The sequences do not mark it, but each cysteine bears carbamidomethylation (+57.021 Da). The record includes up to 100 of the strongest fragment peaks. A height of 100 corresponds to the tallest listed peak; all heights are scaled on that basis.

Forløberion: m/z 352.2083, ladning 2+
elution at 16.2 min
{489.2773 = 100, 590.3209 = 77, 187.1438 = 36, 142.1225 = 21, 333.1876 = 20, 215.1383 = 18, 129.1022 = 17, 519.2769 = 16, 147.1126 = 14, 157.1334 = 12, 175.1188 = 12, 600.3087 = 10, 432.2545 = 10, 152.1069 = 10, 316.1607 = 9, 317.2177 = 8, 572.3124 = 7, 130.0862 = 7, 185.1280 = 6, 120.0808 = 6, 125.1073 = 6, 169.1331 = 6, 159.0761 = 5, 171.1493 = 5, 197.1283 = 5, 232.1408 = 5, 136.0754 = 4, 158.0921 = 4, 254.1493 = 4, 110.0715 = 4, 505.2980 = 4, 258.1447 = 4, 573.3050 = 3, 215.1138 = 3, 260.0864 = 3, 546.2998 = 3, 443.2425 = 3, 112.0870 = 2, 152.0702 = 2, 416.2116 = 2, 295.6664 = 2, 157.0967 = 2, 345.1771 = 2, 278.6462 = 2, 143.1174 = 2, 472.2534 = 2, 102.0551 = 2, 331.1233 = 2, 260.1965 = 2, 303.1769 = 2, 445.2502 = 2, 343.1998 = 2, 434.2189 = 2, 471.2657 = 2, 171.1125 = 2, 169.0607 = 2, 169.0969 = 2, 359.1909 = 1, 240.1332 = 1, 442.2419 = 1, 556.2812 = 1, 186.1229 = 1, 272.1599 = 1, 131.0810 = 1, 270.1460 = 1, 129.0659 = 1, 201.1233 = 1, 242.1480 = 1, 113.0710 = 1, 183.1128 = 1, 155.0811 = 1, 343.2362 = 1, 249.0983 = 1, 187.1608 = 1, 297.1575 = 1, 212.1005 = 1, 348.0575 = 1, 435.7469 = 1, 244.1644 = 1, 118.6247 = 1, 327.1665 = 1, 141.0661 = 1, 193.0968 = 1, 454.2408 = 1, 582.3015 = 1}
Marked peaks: 175.1188 (y1) | 232.1408 (y2) | 333.1876 (y3) | 432.2545 (y4) | 489.2773 (y5) | 590.3209 (y6) | 295.6664 (y6²⁺) | 215.1383 (b2) | 272.1599 (b3) | 158.0921 (y1-NH3) | 215.1138 (y2-NH3) | 316.1607 (y3-NH3) | 471.2657 (y5-H2O) | 472.2534 (y5-NH3) | 572.3124 (y6-H2O) | 197.1283 (b2-H2O) | 254.1493 (b3-H2O) | 187.1438 (a2) | 244.1644 (a3) | 343.1998 (parent-H2O²⁺) | 129.1022 (int(GV-CO)) | 131.0810 (int(TG-CO)) | 141.0661 (int(TG-H2O)) | 157.0967 (int(GV)) | 159.0761 (int(TG)) | 183.1128 (int(VT-H2O)) | 201.1233 (int(VT)) | 240.1332 (int(TGV-H2O)) | 258.1447 (int(TGV)) | 359.1909 (int(TGVT)) | 112.0870 (Imm-R-NH3)
Proposed peptides:
  LTGVTGR (99%)
Mods: none; Molecular formula: C29H54N10O10; Mass error: -0.6 ppm; Order taken from the database: none

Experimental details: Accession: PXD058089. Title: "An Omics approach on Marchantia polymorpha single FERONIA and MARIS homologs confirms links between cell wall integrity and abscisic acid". Species: Marchantia polymorpha. Proteins were subjected to digestion with trypsin. MS2 spectra: HCD, acquired on Q Exactive Plus.